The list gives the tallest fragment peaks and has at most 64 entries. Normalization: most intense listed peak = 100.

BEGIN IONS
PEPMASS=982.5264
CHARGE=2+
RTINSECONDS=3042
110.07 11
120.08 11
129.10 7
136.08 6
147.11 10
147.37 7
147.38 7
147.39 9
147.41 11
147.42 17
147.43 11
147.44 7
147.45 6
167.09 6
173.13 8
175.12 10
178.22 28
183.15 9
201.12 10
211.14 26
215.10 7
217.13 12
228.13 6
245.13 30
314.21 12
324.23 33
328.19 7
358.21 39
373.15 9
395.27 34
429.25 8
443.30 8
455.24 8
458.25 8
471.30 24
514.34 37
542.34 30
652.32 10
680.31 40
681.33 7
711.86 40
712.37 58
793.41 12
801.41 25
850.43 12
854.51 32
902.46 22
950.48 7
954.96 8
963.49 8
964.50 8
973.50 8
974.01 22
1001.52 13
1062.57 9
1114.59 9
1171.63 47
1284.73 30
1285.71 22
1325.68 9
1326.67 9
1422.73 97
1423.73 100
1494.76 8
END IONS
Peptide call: FPLLAPPTNYGLYEQLK (confident)
Modified residues: none | Formula: C95H142N20O25 | Monoisotopic mass: 1963.0455 Da | Cleavages seen: 9 of 16 | Measured neutral mass: 1963.038 Da | Cleavage: one end was not made by the enzyme
Assigned peaks:
y1 147.11
y11 1325.68
y12 1422.73
y12^2+ 711.86
b2 245.13
b3 358.21
b4 471.30
b5 542.34
b10 1114.59
b11 1171.63
b12 1284.73
y1-18 129.10
a2 217.13
a4 443.30
a5 514.34
p-17^2+ 974.01
internal PLL 324.23
internal PLLA 395.27
immonium F 120.08
immonium Y 136.08
y12^2+ iso1 712.37
b12 iso1 1285.71
y11 iso1 1326.67
y12 iso1 1423.73

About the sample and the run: The sample: run type: standard; material: synthetic tryptic peptide pool. The instrument in this experiment was Orbitrap Fusion ETD; ions were fragmented by HCD. The peptides are synthetic standards.